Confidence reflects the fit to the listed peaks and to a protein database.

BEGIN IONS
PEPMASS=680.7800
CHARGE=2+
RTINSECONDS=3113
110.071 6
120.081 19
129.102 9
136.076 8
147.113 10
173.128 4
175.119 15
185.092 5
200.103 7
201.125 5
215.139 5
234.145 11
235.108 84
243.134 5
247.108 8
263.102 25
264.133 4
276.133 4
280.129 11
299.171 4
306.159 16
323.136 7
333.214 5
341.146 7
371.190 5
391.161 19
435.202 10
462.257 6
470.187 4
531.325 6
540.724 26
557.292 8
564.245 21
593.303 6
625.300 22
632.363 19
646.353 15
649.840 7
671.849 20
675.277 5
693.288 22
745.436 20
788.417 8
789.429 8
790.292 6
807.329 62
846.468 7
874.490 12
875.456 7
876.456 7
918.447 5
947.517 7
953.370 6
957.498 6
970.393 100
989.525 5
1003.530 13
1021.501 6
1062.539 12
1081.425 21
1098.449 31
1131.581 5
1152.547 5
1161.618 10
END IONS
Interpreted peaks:
175.119 → y1
306.159 → y2
435.202 → y3
564.245 → y4
693.288 → y5
807.329 → y6
970.393 → y7
1098.449 → y8
263.102 → b2
391.161 → b3
675.277 → y5-H2O
953.370 → y7-NH3
1081.425 → y8-NH3
540.724 → y8-H2O++
235.108 → a2
276.133 → int. FQ
120.081 → imm F
136.076 → imm Y
Plausible peptides:
* DFQYNEEEMR	almost certain, 99%
PTMs: none | Error: +3.9 ppm | Explained intensity: 57% | Bonds covered: 8 of 9 | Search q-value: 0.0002

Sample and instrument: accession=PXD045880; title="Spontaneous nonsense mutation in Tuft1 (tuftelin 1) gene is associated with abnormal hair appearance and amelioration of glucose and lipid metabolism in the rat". The biological source of the sample is Rattus norvegicus. Recorded for this sample: strain: BXH6 recombinant inbred; material: liver; genotype: wild type. Digested with trypsin. Instrument: Orbitrap Exploris 480; fragmentation: HCD.